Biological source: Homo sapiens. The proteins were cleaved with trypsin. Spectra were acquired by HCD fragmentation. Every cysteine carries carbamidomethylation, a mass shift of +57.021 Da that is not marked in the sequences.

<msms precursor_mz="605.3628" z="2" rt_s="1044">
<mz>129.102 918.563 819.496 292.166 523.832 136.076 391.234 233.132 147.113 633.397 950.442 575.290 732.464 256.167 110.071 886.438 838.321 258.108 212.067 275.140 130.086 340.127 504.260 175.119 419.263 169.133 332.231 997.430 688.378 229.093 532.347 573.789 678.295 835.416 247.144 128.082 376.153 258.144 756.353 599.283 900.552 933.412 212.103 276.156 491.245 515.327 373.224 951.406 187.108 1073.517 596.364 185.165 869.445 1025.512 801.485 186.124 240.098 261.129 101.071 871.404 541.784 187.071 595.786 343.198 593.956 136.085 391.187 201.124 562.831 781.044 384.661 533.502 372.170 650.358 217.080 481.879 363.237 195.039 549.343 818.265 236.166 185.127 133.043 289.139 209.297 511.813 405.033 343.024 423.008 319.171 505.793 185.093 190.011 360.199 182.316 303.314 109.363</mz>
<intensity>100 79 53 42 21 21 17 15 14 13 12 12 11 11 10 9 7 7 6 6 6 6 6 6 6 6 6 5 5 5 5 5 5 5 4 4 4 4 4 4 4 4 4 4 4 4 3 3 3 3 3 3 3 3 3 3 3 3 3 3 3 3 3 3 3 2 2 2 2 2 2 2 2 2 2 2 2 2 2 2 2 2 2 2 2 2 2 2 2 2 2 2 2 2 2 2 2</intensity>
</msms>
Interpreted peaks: y1 147.11, y3 332.23, y4 419.26, y5 532.35, y6 633.40, y7 732.46, y8 819.50, y9 918.56, y10(2+) 523.83, b2 292.17, b3 391.23, y1-18 129.10, y1-17 130.09, y8-18 801.49, y9-18 900.55, b2-17 275.14, b3-18 373.22, a3 363.24, prec-18(2+) 596.36, int GK 186.12, int VS 187.11, int VT 201.12, int LSG 258.14, immonium Y 136.08
Best candidate: YKVSVTLSGKK
Confidence: confident, 99%
Also possible: -
PTMs: none | Calculated monoisotopic mass: 1208.7129 Da | Bonds covered: 9 of 10 | Precursor neutral mass: 1208.711 Da | Order taken from the database: G9-K10